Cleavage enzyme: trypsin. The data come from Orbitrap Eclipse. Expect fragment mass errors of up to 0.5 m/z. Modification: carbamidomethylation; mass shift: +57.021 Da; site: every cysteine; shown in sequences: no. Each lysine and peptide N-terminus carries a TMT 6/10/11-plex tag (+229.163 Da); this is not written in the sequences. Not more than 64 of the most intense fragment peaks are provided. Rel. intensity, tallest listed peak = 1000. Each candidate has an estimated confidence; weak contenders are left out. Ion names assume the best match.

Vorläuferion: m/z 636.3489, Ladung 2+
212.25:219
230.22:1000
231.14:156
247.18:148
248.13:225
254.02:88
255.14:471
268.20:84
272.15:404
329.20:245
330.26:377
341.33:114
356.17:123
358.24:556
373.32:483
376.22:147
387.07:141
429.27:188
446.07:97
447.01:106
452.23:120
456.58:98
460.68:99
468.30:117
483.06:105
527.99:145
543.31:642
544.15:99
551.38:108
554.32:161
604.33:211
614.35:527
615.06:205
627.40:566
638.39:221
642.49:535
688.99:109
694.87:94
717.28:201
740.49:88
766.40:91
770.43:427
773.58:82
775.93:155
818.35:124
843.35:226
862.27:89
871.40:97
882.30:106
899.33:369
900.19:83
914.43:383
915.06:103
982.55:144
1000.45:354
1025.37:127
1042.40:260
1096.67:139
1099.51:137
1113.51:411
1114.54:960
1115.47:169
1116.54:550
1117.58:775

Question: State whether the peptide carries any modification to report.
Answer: No, none to report.

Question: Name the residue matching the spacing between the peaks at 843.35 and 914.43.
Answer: A gap of 71.08 fits alanine (A), residue mass 71.04.

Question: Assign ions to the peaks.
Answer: 543.31 = b3, 627.40 = precursor-H2O++, 358.24 = b1, 642.49 = b4, 373.32 = y3, 255.14 = y2-NH3, 770.43 = b5, 272.15 = y2, 914.43 = y8, 330.26 = a1, 899.33 = b6, 1000.45 = b7, 843.35 = y7, 429.27 = b2, 982.55 = b7-H2O, 356.17 = y3-NH3 or y6-H2O++, 544.15 = b3 13C, 900.19 = b6 13C

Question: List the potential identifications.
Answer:
* QANVQETPR - 99%

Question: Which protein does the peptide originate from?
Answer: Acid sphingomyelinase-like phosphodiesterase 3b (Smpdl3b, P58242), residues 346 to 354.